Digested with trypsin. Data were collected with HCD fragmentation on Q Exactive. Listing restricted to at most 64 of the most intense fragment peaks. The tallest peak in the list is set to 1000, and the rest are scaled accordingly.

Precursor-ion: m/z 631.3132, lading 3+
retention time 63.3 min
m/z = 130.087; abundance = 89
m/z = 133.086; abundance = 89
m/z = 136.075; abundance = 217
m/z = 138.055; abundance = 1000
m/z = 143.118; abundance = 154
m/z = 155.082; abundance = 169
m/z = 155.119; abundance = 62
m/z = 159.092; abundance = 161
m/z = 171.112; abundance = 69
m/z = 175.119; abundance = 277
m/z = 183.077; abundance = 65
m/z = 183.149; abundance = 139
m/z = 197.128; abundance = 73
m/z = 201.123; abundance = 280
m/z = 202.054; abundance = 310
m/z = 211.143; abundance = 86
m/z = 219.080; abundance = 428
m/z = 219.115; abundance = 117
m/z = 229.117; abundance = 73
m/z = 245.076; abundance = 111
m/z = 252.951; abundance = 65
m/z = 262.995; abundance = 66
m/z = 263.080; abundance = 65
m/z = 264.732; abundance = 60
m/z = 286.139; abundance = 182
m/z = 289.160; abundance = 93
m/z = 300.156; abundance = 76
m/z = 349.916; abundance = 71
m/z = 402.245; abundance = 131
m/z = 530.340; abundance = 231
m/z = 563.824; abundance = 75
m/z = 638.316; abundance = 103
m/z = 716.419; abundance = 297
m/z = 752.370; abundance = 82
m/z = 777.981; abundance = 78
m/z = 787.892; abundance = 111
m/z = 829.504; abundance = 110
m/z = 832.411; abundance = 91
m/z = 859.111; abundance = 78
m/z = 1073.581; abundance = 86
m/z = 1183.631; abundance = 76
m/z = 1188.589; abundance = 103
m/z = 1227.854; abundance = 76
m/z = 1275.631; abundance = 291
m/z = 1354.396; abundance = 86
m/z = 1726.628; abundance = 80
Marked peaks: 175.12 = y(1) +R, 289.16 = y(2) +N, 402.25 = y(3) +L, 530.34 = y(4) +K, 716.42 = y(5) +W, 829.50 = y(6) +I, 1073.58 = y(8) +DE, 1188.59 = y(9) +D, 1275.63 = y(10) +S, 638.32 = y(10)^2, 752.37 = y(12)^2 +DL, 787.89 = y(13)^2 +A, 219.08 = b(2) +AM(+15.99), 155.08 = b(2)-CH4SO, 286.14 = int VAD, 300.16 = int ADL, 159.09 = Imm-W
Call: AM(+15.99)VADLSDDEIWKLNR [confident, 99%]
Mods: oxidation on M2
Calculated mass: 1890.9146 Da
Precursor neutral mass: 1890.918 Da